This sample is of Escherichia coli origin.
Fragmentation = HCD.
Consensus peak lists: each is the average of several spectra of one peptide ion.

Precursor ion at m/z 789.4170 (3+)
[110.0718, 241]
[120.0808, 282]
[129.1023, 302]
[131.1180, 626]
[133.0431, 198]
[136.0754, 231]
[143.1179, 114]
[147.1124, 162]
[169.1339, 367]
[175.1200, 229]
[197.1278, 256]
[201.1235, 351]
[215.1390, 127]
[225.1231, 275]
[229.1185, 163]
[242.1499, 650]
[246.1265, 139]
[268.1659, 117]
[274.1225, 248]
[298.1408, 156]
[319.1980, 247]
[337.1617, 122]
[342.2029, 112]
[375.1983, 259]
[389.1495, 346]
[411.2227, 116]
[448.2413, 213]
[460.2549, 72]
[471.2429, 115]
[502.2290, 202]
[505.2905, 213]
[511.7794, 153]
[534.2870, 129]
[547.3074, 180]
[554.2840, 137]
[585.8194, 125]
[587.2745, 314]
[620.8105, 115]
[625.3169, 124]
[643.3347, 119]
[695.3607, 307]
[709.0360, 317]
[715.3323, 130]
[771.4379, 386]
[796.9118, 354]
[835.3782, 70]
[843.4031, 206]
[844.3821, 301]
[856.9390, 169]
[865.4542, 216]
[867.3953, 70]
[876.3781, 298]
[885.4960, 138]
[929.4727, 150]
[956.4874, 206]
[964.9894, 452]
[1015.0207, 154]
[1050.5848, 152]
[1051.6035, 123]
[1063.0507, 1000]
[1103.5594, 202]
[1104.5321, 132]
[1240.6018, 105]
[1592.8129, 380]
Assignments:
110.07: immonium H
120.08: immonium F
169.13: int. PV-CO
175.12: y(1)
197.13: int. PV
225.12: b(2)-NH3
242.15: b(2)
268.17: int. PVA
337.16: int. AGAH
375.20: y(3)
587.27: y(5)
620.81: y(10)++
709.04: y(20)+++
715.33: y(6)
796.91: y(14)++
843.40: y(7)
856.94: y(15)-NH3++
865.45: y(15)++
929.47: y(17)++
956.49: y(8)
964.99: y(18)++
1063.05: y(20)++
1103.56: y(9)
1240.60: y(10)
1592.81: y(14)
Interpretation: LQPVAGAHPAIAHFLQQPDAER
Assignment confidence: 99%
Calculated mass: 2365.2291 Da | Explained intensity: 49% | Backbone bonds with an ion: 13 of 21 | Taxon: Escherichia coli | Order not fixed by the main ion series: L1-Q2, P3-V4, G6-A7, P9-A12, P18-D19, A20-E21